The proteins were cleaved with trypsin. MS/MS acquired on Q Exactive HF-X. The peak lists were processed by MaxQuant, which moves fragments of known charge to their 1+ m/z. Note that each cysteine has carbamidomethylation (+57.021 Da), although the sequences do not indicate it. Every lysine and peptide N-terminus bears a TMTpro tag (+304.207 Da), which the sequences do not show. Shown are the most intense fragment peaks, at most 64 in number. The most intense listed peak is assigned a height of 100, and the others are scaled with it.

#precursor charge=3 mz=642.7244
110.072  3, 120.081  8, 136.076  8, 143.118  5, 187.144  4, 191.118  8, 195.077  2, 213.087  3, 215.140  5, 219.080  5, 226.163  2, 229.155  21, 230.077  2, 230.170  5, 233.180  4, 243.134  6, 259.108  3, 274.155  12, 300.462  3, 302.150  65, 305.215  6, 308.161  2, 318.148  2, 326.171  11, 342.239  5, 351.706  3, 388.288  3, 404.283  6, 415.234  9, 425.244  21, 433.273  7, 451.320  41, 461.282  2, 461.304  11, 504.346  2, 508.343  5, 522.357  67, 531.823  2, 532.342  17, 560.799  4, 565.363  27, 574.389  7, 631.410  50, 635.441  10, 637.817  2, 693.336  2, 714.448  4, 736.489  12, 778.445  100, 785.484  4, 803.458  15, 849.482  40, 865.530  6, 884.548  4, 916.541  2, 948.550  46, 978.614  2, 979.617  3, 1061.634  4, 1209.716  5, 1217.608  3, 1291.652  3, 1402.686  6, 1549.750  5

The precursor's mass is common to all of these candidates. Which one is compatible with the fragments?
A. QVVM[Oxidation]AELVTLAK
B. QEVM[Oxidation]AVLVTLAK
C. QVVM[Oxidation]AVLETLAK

Pick C, QVVM[Oxidation]AVLETLAK. The counts of b and y ions that match are 10 for A, 6 for B and 14 for C.

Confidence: 0.99
Fragment matches: {"int TL-CO": 187.144, "int TL": 215.140, "int M[Oxidation]A": 219.080, "y1^2": 226.163, "int LE": 243.134, "tag ion": 305.215, "int VM[Oxidation]A": 318.148, "b1": 433.273, "y1": 451.320, "a2": 504.346, "y2": 522.357, "b2": 532.342, "b3": 631.410, "y3": 635.441, "b4-CH4SO": 714.448, "y4": 736.489, "b4": 778.445, "b5-CH4SO": 785.484, "b5": 849.482, "y5": 865.530, "b6-CH4SO": 884.548, "b6": 948.550, "y6": 978.614, "b7": 1061.634}